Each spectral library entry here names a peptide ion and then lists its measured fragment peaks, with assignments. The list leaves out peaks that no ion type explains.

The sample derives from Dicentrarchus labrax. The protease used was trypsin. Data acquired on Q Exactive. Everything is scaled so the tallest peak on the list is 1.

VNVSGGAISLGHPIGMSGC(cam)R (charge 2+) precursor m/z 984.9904
175.119 Th / 0.069 = y1, 214.118 Th / 0.331 = b2, 273.119 Th / 0.072 = internal SGGA, 479.201 Th / 0.115 = y4, 568.271 Th / 0.079 = b7-NH3, 585.297 Th / 0.087 = b7,
667.264 Th / 0.241 = y6, 698.383 Th / 0.078 = b8, 877.401 Th / 1.000 = y8, 1014.459 Th / 0.191 = y9, 1064.585 Th / 0.080 = a12, 1065.582 Th / 0.086 = a12 13C,
1071.479 Th / 0.485 = y10, 1092.576 Th / 0.184 = b12, 1184.568 Th / 0.117 = y11, 1271.595 Th / 0.487 = y12, 1384.673 Th / 0.109 = y13, 1512.725 Th / 0.067 = y15,
1569.756 Th / 0.078 = y16, 1570.762 Th / 0.146 = y16 13C, 1656.793 Th / 0.132 = y17, 1657.796 Th / 0.156 = y17 13C
Estimated confidence: high